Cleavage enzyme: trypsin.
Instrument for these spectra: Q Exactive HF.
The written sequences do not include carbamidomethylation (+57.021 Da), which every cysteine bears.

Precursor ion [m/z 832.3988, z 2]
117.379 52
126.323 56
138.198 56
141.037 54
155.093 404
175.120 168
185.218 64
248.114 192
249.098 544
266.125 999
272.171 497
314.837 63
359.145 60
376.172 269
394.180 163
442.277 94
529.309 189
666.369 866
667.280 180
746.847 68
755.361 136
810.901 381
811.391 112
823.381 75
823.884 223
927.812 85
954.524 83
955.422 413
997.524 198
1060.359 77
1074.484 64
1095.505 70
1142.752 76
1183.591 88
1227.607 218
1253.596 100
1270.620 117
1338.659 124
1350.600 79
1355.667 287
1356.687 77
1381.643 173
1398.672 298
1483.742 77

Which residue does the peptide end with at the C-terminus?
Arginine, symbol R.

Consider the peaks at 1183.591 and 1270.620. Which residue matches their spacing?
gap=87.029; residue=serine (S); residue mass=87.032

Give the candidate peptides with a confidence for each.
HQQSADSSR[Deamidated]HSGIPR
Probability correct: 90%

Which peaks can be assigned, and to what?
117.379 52 ?
126.323 56 ?
138.198 56 ?
141.037 54 ?
155.093 404 ?
175.120 168 y1
185.218 64 ?
248.114 192 b2-H2O
249.098 544 b2-NH3
266.125 999 b2
272.171 497 y2
314.837 63 ?
359.145 60 ?
376.172 269 b3-H2O
394.180 163 b3
442.277 94 y4
529.309 189 y5
666.369 866 y6
667.280 180 b6
746.847 68 ?
755.361 136 y14-NH3++
810.901 381 ?
811.391 112 ?
823.381 75 precursor-H2O++
823.884 223 precursor-NH3++
927.812 85 ?
954.524 83 ?
955.422 413 ?
997.524 198 y9
1060.359 77 ?
1074.484 64 ?
1095.505 70 y10-NH3
1142.752 76 ?
1183.591 88 y11
1227.607 218 ?
1253.596 100 y12-NH3
1270.620 117 y12
1338.659 124 ?
1350.600 79 ?
1355.667 287 ?
1356.687 77 ?
1381.643 173 y13-NH3
1398.672 298 y13
1483.742 77 ?